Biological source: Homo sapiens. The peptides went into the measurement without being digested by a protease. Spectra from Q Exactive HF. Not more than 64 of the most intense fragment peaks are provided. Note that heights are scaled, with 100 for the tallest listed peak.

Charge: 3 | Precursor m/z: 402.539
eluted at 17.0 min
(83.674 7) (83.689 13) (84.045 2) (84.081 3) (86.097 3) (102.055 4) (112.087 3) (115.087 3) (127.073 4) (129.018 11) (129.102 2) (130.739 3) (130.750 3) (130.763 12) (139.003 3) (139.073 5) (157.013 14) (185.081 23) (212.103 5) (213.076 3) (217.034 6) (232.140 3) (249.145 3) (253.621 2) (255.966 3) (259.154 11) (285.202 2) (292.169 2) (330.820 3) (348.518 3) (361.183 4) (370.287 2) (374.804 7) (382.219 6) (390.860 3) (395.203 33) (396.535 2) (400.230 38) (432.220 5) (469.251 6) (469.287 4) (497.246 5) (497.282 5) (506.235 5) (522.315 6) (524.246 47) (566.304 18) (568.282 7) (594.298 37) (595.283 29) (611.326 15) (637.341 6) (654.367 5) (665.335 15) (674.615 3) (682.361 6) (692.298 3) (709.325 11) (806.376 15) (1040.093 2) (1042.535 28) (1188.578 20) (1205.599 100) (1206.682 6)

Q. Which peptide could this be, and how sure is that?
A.
- RKDPNAEGRY	firm

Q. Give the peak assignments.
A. immonium E-H2O (84.045); immonium K-NH3 (84.081); immonium E (102.055); immonium R-NH3 (112.087); PN internal (212.103); b4²⁺ (249.145); y4-H2O²⁺ (253.621); b2 (285.202); b3-H2O (382.219); y3 (395.203); precursor-H2O³⁺ (396.535); b3 (400.230); a4 (469.287); b4 (497.282); y4-H2O (506.235); y4 (524.246); b5-NH3 (594.298); y5 (595.283); b5 (611.326); a6 (654.367); b6-NH3 (665.335); b6 (682.361); y6-NH3 (692.298); y6 (709.325); y7 (806.376); precursor (1205.599)